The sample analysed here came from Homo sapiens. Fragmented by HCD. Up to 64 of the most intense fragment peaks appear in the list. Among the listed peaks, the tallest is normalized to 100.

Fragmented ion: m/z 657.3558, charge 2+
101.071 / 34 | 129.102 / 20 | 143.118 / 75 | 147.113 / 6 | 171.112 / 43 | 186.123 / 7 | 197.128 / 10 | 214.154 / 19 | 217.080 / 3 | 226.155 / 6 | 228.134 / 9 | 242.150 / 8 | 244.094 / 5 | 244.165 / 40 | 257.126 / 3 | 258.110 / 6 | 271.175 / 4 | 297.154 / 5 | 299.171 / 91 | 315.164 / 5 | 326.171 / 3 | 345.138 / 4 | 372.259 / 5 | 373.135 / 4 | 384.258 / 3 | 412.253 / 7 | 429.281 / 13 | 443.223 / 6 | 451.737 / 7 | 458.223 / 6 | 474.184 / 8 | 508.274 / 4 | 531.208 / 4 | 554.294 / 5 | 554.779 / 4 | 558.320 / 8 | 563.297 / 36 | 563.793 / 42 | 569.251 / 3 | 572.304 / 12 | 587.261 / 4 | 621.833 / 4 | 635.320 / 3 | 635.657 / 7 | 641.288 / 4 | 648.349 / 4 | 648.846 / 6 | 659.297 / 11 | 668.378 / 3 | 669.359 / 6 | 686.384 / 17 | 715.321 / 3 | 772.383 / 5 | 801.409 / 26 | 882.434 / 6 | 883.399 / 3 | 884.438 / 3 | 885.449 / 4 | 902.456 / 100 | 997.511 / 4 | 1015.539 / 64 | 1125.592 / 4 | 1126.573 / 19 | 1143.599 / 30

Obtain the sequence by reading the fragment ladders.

Precursor at m/z 657.3558 and 2+, hence neutral mass 1312.697 Da.

y series, reading in from the C-terminus, initial value water plus a proton (19.018):
y1 147.113: +128.095 = K
y2 244.165: +97.052 = P
y3 372.259: +128.094 = K
y4 429.281: +57.022 = G
y5 558.320: +129.039 = E
y6 686.384: +128.064 = Q
y7 801.409: +115.025 = D
y8 902.456: +101.047 = T
y9 1015.539: +113.083 = L/I
y10 1143.599: +128.060 = Q
Intact peptide (MH+) less the final y ion: 170.11 = a gap that fits A + V, or G + L/I (order open)

b-ion series, N-terminus onward, starting at 1.007 (a proton):
b2 171.112: +170.105 = a gap that fits A + V, or G + L/I (order open)
b3 299.171: +128.059 = Q
b4 412.253: +113.082 = L/I

Result: [170.105 Da]QLTDQEGKPK, incomplete where a mass is shown. I and L are not distinguished.

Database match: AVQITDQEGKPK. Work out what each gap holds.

The gap of 170.105 is AV, calculated 170.106.
Calculated mass 1312.699 Da; observed 1312.697 Da.

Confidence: high
Identified fragments: 902.46 (y(8)) | 299.17 (b(3)) | 143.12 (a(2)) | 1015.54 (y(9)) | 171.11 (b(2)) | 563.79 (y(10)-NH3(2+)) | 244.17 (y(2)) | 563.30 (y(10)-H2O(2+)) | 101.07 (imm Q) | 1143.60 (y(10)) | 801.41 (y(7)) | 129.10 (y(1)-H2O) | 1126.57 (y(10)-NH3) | 214.15 (QI-CO internal) | 686.38 (y(6)) | 429.28 (y(4)) | 572.30 (y(10)(2+)) | 228.13 (VQ internal) | 558.32 (y(5)) | 242.15 (QI internal) | 474.18 (TDQE internal) | 412.25 (b(4)) | 186.12 (GK internal) | 451.74 (y(8)(2+)) | 669.36 (y(6)-NH3) | 147.11 (y(1)) | 226.16 (y(2)-H2O) | 458.22 (QITD internal) | 258.11 (QE internal) | 443.22 (y(8)-NH3(2+)) | 648.85 (precursor-NH3(2+)) | 315.16 (EGK internal) | 244.09 (DQ internal) | 372.26 (y(3)) | 297.15 (EGK-H2O internal) | 508.27 (y(9)(2+)) | 621.83 (y(11)(2+)) | 373.14 (DQE internal) | 648.35 (precursor-H2O(2+)) | 345.14 (TDQ internal) | 271.18 (a(3)) | 1125.59 (y(10)-H2O) | 884.44 (y(8)-H2O) | 217.08 (TD internal) | 384.26 (a(4)) | 668.38 (y(6)-H2O)